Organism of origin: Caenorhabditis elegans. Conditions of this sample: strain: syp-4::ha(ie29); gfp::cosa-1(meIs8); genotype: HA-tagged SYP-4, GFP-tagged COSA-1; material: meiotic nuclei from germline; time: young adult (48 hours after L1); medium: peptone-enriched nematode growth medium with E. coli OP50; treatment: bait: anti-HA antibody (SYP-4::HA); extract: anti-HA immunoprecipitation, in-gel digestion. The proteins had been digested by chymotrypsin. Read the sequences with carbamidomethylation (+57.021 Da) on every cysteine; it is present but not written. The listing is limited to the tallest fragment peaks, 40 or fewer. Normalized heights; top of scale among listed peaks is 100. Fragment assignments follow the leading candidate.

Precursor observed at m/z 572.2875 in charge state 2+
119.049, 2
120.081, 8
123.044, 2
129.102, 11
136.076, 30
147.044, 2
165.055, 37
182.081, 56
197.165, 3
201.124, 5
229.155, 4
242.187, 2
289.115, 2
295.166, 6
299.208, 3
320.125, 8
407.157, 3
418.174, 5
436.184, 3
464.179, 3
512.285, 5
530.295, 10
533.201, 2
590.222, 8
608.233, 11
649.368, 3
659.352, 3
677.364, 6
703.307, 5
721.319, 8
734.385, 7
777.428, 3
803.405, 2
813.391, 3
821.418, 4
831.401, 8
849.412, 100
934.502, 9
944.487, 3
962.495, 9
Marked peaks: y1+ = 182.081, y2+ = 295.166, b2+ = 242.187, b3+ = 299.208, b6+ = 530.295, b7+ = 677.364, b8+ = 734.385, b9+ = 849.412, b10+ = 962.495, b6-H2O+ = 512.285, b7-H2O+ = 659.352, b9-H2O+ = 831.401, b10-H2O+ = 944.487, a7+ = 649.368, a9+ = 821.418, a10+ = 934.502, int GSGS = 289.115, int FGD = 320.125, int SFGD = 407.157, imm. F = 120.081, imm. Y = 136.076
Matches:
#1 KIGSGSFGDIY: 0.99
Molecular formula: C52H78N12O17
Calculated mass: 1142.5608 Da
Explained intensity: 70%
Termini: one end was not made by the enzyme